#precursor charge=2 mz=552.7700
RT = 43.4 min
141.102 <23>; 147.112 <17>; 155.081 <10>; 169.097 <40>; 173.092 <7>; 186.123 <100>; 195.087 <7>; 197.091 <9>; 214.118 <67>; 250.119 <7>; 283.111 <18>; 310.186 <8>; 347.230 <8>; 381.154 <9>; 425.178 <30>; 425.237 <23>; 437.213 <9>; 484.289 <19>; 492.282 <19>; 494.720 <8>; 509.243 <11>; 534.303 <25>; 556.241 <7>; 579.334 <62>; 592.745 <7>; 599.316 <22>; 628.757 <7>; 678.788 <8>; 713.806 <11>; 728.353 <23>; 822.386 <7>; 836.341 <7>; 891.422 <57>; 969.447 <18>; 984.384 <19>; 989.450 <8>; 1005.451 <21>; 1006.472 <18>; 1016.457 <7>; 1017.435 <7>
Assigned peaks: 147.112 (y(1) +K) | 347.230 (y(3) +SL) | 484.289 (y(4) +H) | 599.316 (y(5) +D) | 728.353 (y(6) +E) | 891.422 (y(7) +Y) | 1005.451 (y(8) +N) | 214.118 (b(2) +VN) | 437.213 (y(7)-H2O++) | 494.720 (y(8)-NH3++) | 197.091 (b(2)-NH3) | 186.123 (a(2))
Proposed peptides:
1) VNYEDHSLK (99%)
PTMs: none
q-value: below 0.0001
Neutral mass: 1103.525 Da

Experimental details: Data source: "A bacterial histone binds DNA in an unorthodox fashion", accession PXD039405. Sample details: organism: Bdellovibrio bacteriovorus; material: cells; extract: whole cell extract; method: Q Exactive, HCD, 120 min gradient. The peptides come from proteins digested with trypsin. Ion dissociation was performed by HCD.